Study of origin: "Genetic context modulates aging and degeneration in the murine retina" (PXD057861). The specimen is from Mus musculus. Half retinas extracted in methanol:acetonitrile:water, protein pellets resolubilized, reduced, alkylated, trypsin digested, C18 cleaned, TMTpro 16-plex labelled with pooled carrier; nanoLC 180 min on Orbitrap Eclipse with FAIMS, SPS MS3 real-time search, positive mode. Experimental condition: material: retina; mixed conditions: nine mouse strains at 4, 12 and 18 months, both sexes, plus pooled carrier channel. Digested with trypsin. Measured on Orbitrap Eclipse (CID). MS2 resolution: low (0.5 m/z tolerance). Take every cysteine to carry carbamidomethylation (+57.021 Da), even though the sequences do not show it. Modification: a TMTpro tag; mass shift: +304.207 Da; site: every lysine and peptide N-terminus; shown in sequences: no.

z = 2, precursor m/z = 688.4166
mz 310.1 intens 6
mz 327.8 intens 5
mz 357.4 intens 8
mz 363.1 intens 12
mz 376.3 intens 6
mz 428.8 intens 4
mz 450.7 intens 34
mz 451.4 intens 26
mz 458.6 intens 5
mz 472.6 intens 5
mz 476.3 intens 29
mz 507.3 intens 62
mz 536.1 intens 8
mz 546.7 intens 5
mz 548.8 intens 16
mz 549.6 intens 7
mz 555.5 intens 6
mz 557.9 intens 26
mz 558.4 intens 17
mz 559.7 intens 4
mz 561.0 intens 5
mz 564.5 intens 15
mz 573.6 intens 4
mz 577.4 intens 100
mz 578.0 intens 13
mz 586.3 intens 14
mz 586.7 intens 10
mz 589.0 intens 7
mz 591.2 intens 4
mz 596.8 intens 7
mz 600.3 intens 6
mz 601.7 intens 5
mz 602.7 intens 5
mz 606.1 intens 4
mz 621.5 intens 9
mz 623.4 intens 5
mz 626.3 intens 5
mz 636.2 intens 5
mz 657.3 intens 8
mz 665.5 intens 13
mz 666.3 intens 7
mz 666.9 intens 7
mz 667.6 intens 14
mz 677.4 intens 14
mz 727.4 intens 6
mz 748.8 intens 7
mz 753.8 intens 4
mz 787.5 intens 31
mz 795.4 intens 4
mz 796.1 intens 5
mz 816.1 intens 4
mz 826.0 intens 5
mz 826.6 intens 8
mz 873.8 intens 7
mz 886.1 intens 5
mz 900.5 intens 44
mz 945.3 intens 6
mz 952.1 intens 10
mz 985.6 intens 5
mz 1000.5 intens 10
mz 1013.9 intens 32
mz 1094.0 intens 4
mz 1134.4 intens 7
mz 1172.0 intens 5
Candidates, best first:
1. AMASFLK (confidence 0.70)
Neutral mass: 1374.819 Da
Fragment matches: 507.3 b2; 451.4 y1; 564.5 y2; 665.5 b4; 1000.5 y6; 666.3 b4 M+1; 376.3 b1